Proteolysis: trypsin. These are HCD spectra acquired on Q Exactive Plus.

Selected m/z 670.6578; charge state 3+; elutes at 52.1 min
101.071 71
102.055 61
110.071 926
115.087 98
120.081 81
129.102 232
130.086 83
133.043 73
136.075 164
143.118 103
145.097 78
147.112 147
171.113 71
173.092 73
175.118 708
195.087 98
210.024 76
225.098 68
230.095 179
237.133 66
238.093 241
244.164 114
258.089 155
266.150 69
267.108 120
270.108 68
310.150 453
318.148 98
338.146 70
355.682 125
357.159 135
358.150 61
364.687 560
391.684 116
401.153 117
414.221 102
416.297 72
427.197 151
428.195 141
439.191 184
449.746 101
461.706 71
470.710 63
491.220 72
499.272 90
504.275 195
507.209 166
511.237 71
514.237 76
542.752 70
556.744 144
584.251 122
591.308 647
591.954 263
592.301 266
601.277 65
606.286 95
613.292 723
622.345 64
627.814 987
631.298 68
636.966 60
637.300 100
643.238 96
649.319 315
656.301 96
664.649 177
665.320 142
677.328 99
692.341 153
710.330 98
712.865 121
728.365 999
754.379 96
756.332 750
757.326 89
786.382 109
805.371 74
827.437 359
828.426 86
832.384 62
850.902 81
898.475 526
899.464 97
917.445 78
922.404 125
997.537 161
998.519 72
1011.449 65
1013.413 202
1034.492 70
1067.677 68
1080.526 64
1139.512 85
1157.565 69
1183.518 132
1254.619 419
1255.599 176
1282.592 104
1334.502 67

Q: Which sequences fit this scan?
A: TAHEM[Oxidation]GIPC[Carbamidomethyl]VAVHSTIDR, secure, 99%

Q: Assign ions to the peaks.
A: 102.055 imm(E), 110.071 imm(H), 133.043 imm(C(cam)), 143.118 int GI-CO, 145.097 a2, 171.113 int GI, 173.092 b2, 175.118 y1, 225.098 int HS, 230.095 int PC[Carbamidomethyl]-CO, 237.133 int VH, 258.089 int PC[Carbamidomethyl], 267.108 int HE, 310.150 b3, 318.148 int M[Oxidation]GI, 338.146 int AHE, 355.682 y6-H2O++, 357.159 int PC[Carbamidomethyl]V, 364.687 y6++, 414.221 y7++, 427.197 b8++, 428.195 int GIPC[Carbamidomethyl], 439.191 b4, 499.272 y9++, 504.275 y4, 507.209 b9++, 556.744 b10++, 591.308 y5, 613.292 y16+++, 627.814 y11++, 649.319 precursor-CH4SO+++, 664.649 precursor-H2O+++, 710.330 b13++, 712.865 y13++, 728.365 y6, 756.332 b7, 786.382 y14++, 827.437 y7, 850.902 y15++, 898.475 y8, 997.537 y9, 1013.413 b9, 1157.565 y10, 1183.518 b11, 1254.619 y11, 1282.592 b12